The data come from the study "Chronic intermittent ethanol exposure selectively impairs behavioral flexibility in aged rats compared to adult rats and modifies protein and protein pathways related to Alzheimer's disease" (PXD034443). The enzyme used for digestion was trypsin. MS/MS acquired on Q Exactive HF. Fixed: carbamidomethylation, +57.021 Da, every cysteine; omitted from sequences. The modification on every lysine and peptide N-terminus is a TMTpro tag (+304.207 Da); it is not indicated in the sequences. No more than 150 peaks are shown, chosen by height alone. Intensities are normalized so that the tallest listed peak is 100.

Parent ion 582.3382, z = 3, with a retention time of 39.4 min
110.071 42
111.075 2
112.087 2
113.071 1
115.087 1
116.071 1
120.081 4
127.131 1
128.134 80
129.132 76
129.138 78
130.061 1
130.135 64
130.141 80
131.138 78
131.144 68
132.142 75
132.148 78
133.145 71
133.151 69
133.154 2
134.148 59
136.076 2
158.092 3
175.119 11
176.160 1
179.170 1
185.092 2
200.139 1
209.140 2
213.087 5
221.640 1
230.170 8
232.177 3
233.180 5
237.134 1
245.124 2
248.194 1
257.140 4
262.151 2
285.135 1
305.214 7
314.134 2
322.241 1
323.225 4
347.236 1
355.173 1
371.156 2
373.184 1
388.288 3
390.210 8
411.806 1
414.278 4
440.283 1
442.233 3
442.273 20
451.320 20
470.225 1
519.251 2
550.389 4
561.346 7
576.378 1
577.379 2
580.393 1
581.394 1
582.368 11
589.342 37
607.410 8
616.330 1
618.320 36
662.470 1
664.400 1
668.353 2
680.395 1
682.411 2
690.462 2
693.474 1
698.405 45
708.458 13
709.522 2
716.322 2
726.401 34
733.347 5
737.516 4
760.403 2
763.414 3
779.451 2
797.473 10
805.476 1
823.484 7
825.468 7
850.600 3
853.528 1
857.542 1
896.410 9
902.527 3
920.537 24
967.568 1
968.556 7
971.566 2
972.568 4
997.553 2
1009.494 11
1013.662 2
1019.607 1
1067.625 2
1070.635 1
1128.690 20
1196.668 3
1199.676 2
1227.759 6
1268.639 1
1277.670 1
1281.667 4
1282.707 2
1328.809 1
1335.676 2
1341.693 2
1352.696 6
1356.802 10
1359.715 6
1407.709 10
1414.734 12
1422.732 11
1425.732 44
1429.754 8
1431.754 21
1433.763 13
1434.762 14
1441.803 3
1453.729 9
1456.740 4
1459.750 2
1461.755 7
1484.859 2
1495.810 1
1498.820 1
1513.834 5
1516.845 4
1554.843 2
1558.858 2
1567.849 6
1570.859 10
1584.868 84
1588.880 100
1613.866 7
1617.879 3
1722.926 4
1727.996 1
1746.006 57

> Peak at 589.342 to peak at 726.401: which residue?
The two peaks differ by 137.059; this matches histidine (H), residue mass 137.059.

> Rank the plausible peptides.
HFHVPDTGVK
Assignment confidence: 0.99

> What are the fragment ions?
451.320 is y1, 550.389 is y2, 607.410 is y3, 708.458 is y4, 823.484 is y5, 920.537 is y6, 1019.607 is y7, 442.273 is b1, 221.640 is b1^2, 589.342 is b2, 726.401 is b3, 825.468 is b4, 805.476 is y5-18, 902.527 is y6-18, 414.278 is a1, 561.346 is a2, 698.405 is a3, 797.473 is a4, 314.134 is PDT internal, 371.156 is PDTG internal, 470.225 is PDTGV internal, 110.071 is Imm-H, 120.081 is Imm-F, 305.214 is intact tag, 127.131 is reporter, 128.134 is reporter, 129.132 is reporter, 129.138 is reporter, 130.135 is reporter, 130.141 is reporter, 131.138 is reporter, 131.144 is reporter, 132.142 is reporter, 132.148 is reporter, 133.145 is reporter, 133.151 is reporter, 133.154 is reporter, 134.148 is reporter, 111.075 is Imm-H M+1

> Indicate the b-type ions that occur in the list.
b1, b2, b3 and b4.

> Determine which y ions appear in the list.
y1, y2, y3, y4, y5, y6 and y7.

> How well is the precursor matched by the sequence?
The calculated value is m/z 582.3379, and the resulting error is +0.6 ppm.